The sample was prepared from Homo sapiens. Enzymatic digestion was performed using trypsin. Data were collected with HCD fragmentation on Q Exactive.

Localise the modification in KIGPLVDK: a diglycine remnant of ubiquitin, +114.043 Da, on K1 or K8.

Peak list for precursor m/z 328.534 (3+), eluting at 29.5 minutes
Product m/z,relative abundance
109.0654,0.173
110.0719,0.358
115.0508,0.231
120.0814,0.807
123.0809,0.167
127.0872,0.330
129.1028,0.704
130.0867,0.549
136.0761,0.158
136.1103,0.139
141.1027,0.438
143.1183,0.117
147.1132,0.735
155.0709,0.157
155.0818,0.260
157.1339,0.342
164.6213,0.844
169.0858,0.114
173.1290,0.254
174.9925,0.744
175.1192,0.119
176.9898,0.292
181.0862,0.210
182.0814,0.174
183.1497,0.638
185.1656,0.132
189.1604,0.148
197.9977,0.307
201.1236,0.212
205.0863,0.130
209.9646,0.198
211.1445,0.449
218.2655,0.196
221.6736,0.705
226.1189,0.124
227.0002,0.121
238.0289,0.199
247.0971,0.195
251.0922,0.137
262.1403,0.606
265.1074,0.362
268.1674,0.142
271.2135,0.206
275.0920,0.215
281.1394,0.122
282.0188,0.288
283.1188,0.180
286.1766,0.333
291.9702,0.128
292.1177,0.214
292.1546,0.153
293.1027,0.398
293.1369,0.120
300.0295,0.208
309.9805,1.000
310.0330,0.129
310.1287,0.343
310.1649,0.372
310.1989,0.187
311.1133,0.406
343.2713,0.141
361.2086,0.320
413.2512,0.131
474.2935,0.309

The modified site is K1, giving K[+114.0429]IGPLVDK. What is seen for y1 at 147.1132, y2 at 262.1403 and y5++ at 286.1766 fits K1 and does not fit K8.

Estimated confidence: near certain
Peak labels: y1 (147.11), y2 (262.14), y3 (361.21), y4 (474.29), y5++ (286.18), b3 (413.25), y1-H2O (129.10), y1-NH3 (130.09)